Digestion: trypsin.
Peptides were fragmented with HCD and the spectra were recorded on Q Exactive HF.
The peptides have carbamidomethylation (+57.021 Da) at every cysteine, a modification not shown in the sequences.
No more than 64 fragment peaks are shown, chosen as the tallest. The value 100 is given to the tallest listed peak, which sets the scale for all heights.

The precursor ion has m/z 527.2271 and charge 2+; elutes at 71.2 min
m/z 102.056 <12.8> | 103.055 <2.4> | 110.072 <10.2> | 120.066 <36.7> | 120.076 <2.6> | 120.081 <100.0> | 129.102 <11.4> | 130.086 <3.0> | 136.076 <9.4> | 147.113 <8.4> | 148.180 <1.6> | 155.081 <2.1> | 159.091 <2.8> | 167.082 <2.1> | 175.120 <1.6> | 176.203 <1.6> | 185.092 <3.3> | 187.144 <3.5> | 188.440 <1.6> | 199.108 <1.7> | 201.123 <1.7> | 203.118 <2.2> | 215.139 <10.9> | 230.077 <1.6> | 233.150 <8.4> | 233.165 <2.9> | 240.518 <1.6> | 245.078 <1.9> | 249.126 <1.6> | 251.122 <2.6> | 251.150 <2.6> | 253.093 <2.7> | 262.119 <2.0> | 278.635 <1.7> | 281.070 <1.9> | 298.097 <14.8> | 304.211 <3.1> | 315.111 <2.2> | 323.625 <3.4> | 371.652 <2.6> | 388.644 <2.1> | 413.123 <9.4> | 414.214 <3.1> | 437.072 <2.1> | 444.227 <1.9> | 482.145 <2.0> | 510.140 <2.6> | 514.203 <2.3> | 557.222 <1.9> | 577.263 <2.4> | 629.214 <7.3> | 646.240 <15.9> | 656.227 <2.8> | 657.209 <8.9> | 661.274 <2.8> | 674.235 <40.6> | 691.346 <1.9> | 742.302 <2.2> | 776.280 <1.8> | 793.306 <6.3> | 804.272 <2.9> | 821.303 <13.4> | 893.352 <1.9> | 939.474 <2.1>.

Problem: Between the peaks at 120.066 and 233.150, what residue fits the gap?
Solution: The observed gap, 113.084, agrees with the residue mass of leucine or isoleucine (L/I), 113.084.

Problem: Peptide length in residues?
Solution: Number of residues: 8.

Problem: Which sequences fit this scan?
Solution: CHDNFFLT
P(correct): 0.98

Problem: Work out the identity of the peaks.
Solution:
Imm-F: 120.081
b5: 674.235
y1: 120.066
a5: 646.240
b2: 298.097
b6: 821.303
y1-H2O: 102.056
y2-H2O: 215.139
Imm-H: 110.072
b3: 413.123
b5-NH3: 657.209
y2: 233.150
a6: 793.306
b6-NH3: 804.272
b5-H2O: 656.227
int(HD): 253.093
b4-NH3: 510.140
int(HDNF): 514.203
int(NF): 262.119
int(DN): 230.077

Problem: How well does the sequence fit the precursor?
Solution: Error +1.0 ppm vs. calculated m/z 527.2266.

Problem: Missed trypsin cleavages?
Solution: None.